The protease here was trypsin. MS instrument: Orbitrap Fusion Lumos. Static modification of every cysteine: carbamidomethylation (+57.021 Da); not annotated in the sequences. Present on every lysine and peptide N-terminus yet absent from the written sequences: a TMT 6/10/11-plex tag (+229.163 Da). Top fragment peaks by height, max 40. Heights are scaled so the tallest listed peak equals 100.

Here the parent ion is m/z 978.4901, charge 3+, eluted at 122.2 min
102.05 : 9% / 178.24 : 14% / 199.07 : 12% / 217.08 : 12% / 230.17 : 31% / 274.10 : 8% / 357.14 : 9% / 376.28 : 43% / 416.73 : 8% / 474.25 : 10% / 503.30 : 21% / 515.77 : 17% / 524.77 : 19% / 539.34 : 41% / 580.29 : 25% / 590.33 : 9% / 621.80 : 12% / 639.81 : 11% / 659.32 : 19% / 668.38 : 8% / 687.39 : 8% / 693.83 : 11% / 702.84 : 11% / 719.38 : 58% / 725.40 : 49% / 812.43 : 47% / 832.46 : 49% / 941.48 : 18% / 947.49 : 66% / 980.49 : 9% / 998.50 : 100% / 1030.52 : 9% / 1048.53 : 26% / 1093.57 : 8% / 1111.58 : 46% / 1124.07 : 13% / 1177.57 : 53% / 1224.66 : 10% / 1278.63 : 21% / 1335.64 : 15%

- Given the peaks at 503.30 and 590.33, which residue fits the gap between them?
  Measured gap 87.03 versus residue mass 87.03: a match to serine (S).

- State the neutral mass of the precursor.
  Mass (neutral) 2932.448 Da, computed as (m/z − 1.00728) × 3.

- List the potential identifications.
    SSVSEIDTETGSEASILGESGEYK | 99%

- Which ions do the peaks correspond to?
  y(1) (376.28) | y(2) (539.34) | y(3) (668.38) | y(4) (725.40) | y(5) (812.43) | y(6) (941.48) | y(7) (998.50) | y(8) (1111.58) | y(9) (1224.66) | b(3) (503.30) | b(4) (590.33) | b(5) (719.38) | b(6) (832.46) | b(7) (947.49) | b(8) (1048.53) | b(9) (1177.57) | b(10) (1278.63) | b(11) (1335.64) | y(7)-18 (980.49) | y(8)-18 (1093.57) | b(8)-18 (1030.52) | internal-SE-18 (199.07) | internal-SE (217.08) | internal-GSE (274.10) | imm. E (102.05) | whole tag (230.17)

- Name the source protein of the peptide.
  peptidyl-tRNA hydrolase (PTRH2, A0ABI7Z4W9), residues 44 to 67.

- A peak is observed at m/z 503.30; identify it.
  Peak m/z 503.30 -> b(3): the first 3 residues (SSV), charge 1+.